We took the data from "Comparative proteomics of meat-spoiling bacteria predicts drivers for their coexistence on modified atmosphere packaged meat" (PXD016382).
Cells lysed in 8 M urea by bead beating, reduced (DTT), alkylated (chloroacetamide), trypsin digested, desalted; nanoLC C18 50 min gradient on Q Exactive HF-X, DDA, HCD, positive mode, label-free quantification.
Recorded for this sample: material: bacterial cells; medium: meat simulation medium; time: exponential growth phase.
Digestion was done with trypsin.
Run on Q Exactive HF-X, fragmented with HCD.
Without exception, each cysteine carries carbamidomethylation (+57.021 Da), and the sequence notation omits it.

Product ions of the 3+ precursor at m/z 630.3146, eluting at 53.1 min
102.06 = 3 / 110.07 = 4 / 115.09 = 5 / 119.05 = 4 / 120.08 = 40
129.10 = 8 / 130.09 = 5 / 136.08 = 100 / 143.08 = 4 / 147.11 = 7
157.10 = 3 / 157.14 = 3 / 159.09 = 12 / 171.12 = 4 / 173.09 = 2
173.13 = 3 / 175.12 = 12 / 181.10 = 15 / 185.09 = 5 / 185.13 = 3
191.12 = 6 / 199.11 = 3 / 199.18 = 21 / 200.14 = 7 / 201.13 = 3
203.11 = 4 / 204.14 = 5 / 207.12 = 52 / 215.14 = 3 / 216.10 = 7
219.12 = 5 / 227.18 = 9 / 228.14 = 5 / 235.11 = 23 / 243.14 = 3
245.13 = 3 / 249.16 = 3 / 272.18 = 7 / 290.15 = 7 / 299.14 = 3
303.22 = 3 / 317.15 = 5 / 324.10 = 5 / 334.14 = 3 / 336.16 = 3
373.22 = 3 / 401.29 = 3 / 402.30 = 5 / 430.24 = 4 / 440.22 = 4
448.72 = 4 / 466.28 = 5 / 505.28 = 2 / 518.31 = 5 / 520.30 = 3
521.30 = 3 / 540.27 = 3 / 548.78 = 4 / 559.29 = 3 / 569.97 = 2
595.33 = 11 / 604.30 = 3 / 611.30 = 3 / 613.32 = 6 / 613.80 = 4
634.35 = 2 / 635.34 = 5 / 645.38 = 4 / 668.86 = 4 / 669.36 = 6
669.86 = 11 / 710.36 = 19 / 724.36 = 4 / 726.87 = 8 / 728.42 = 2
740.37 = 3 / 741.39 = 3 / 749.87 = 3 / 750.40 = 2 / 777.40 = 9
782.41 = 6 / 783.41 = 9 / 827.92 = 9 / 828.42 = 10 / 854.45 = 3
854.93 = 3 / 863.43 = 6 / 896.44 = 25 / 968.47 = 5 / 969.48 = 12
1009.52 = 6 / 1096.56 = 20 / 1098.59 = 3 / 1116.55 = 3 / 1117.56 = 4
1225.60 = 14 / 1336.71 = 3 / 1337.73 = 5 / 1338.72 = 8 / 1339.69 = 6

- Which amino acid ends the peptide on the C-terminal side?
  Arginine, written R.

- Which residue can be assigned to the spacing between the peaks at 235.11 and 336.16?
  Observed 101.05, residue mass 101.05, matched to threonine (T).

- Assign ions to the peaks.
  175.12,y1
303.22,y2
466.28,y3
595.33,y4
710.36,y5
896.44,y6
448.72,y6^2
1009.52,y7
1096.56,y8
548.78,y8^2
1225.60,y9
726.87,y11^2
777.40,y12^2
827.92,y13^2
863.43,y14^2
235.11,b2
336.16,b3
540.27,y8-17^2
604.30,y9-18^2
854.93,y14-17^2
207.12,a2
173.09,AT internal
173.13,SL-28 internal
185.09,TT-18 internal
200.14,NL-28 internal
201.13,SL internal
203.11,TT internal
215.14,LE-28 internal
216.10,TN internal
228.14,NL internal
243.14,LE internal
299.14,TTN-18 internal
317.15,TTN internal
430.24,TTNL internal
102.06,immonium E
136.08,immonium Y
159.09,immonium W
828.42,y13^2 iso1

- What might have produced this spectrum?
  YATTNLESLWDEYKR (0.99)

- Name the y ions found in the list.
  y1, y2, y3, y4, y5, y6, y7, y8, y9, y11, y12, y13 and y14.

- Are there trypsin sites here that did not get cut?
  1 (after K14).

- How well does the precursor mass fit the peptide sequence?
  The calculated m/z comes out at 630.3074, for an error of +11.5 ppm.